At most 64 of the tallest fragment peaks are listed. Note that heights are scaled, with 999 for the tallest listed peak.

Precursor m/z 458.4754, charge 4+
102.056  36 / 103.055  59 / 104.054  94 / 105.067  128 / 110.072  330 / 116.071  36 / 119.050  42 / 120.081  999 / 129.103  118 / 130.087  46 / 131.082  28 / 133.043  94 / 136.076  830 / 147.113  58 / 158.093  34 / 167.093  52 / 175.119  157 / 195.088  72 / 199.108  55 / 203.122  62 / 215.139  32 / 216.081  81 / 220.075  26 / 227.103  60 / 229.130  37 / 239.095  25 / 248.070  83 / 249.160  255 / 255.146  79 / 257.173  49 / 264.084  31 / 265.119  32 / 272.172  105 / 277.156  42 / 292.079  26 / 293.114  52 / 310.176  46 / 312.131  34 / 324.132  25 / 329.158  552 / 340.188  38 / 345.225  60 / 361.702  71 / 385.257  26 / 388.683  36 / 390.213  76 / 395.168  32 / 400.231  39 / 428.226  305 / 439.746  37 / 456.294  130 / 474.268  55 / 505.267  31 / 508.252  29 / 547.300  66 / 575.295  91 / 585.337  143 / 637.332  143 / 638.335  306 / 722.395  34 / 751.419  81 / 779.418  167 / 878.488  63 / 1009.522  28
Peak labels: 175.12 (y1+ +R) | 272.17 (y2+ +P) | 385.26 (y3+ +L) | 456.29 (y4+ +A) | 585.34 (y5+ +E) | 722.40 (y6+ +H) | 361.70 (y6++) | 779.42 (y7+ +G) | 390.21 (y7++) | 878.49 (y8+ +V) | 439.75 (y8++) | 1009.52 (y9+ +M) | 505.27 (y9++) | 329.16 (b3+ +RGD) | 428.23 (b4+ +V) | 575.30 (b5+ +F) | 158.09 (y1-NH3+) | 255.15 (y2-NH3+) | 312.13 (b3-NH3+) | 400.23 (a4+) | 547.30 (a5+) | 167.09 (internal-GH-CO) | 195.09 (internal-GH) | 220.08 (internal-SC[Carbamidomethyl]-CO) | 248.07 (internal-SC[Carbamidomethyl]) | 264.08 (internal-C[Carbamidomethyl]M-CO) | 292.08 (internal-C[Carbamidomethyl]M) | 324.13 (internal-GHE) | 395.17 (internal-GHEA) | 102.06 (imm E) | 104.05 (imm M) | 110.07 (imm H) | 120.08 (imm F) | 133.04 (imm C(cam))
ID: RGDVFSC[Carbamidomethyl]MVGHEALPR - secure
Modified residues: carbamidomethylation on C7
Explained intensity: 59%
Bonds covered: 12 of 15
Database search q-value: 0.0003
Measured neutral mass: 1829.872 Da

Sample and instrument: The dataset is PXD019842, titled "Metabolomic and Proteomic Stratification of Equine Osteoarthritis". Organism(s): Equus caballus. Conditions of this sample: material: synovial fluid; extract: native (no depletion). Proteolysis was carried out with trypsin. Acquisition was done on Q Exactive.